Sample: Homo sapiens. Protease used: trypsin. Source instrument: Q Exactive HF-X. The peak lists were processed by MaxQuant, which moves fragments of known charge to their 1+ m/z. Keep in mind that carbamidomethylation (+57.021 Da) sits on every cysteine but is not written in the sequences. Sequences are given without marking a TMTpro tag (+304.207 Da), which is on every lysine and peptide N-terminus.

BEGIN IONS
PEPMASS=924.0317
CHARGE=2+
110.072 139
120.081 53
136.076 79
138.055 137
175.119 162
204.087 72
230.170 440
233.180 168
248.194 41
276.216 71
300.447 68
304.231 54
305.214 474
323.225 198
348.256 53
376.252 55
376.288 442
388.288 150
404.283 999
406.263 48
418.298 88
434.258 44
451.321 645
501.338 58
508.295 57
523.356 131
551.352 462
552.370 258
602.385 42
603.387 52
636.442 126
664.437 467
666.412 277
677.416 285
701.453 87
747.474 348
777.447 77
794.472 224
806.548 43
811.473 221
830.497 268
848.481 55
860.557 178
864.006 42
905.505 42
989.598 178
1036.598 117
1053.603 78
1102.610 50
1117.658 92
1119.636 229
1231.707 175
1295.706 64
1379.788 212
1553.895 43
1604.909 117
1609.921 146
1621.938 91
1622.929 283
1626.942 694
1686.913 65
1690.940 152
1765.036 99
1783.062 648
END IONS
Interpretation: VFLM[Oxidation]IEQNTK (confidence 0.99)
Modifications: oxidation on M4
Formula: C71[13C]14H141N15[15N]4O23S
Error: -1.7 ppm
Explained intensity: 55%
Bonds covered: 8 of 9
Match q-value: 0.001
Protein's organism: Homo sapiens
Specificity: one end was not made by the enzyme
Fragment ions: 404.283 = b(1), 451.321 = y(1), 305.214 = tag ion, 664.437 = b(3), 551.352 = b(2), 376.288 = a(1), 747.474 = b(4)-CH4SO, 666.412 = y(3), 552.370 = y(2), 1119.636 = y(7)-CH4SO, 794.472 = y(4), 811.473 = b(4), 1379.788 = y(9)-CH4SO, 989.598 = b(6)-CH4SO, 860.557 = b(5)-CH4SO, 1231.707 = b(8)-CH4SO, 523.356 = a(2), 636.442 = a(3), 1036.598 = y(6), 1117.658 = b(7)-CH4SO, 1053.603 = b(6), 777.447 = y(4)-NH3, 1295.706 = b(8), 120.081 = Imm-F, 905.505 = y(5)-H2O